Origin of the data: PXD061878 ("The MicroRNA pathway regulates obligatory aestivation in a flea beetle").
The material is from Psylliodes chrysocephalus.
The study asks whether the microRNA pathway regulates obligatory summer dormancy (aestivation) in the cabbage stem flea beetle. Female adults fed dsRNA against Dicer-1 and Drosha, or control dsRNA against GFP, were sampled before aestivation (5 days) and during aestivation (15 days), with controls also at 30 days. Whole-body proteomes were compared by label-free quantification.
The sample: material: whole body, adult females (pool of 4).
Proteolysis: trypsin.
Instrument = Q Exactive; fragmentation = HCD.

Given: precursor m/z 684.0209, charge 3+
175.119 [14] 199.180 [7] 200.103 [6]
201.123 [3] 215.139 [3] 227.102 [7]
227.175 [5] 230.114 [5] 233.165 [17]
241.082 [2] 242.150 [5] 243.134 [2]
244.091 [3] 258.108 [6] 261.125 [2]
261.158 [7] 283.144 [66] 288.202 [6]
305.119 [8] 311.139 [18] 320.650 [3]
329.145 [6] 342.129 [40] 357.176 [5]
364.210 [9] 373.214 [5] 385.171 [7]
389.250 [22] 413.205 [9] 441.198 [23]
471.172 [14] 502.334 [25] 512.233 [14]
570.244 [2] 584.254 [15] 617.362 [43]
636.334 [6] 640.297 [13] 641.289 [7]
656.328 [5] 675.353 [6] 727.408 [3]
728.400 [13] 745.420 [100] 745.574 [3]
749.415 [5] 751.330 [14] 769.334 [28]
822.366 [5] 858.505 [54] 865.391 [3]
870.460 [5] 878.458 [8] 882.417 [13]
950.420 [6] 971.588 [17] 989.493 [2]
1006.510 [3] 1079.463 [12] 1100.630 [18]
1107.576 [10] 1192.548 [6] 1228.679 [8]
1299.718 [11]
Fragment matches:
  175.119 y1
  288.202 y2
  389.250 y3
  502.334 y4
  617.362 y5
  745.420 y6
  373.214 y6++
  858.505 y7
  971.588 y8
  1100.630 y9
  1228.679 y10
  1299.718 y11
  870.460 y15++
  311.139 b2
  751.330 b6
  822.366 b7
  950.420 b8
  1079.463 b9
  1192.548 b10
  727.408 y6-H2O
  728.400 y6-NH3
  364.210 y6-H2O++
  283.144 a2
  199.180 int. LI-CO
  200.103 int. AQ
  215.139 int. IT
  227.102 int. PE
  227.175 int. LI
  230.114 int. QE-CO
  242.150 int. IQ
  243.134 int. EL
  244.091 int. QD
  258.108 int. QE
  261.125 int. YP
  329.145 int. AQE
  342.129 int. PED
  357.176 int. IQD
  441.198 int. PEDV
  512.233 int. PEDVA
  640.297 int. PEDVAQ
Top hit: FYPEDVAQELIQDITLR
Chance of being right: 0.99
Alternative assignments: nothing close
Modifications: none | Calculated mass: 2049.0419 Da | Mass error: -0.5 ppm | Explained intensity: 77% | Bond coverage: 12 of 16 | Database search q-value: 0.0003 | Protein's organism: Psylliodes chrysocephalus | Neutral mass: 2049.041 Da | Residues the ladder does not order: F1-Y2, P3-V6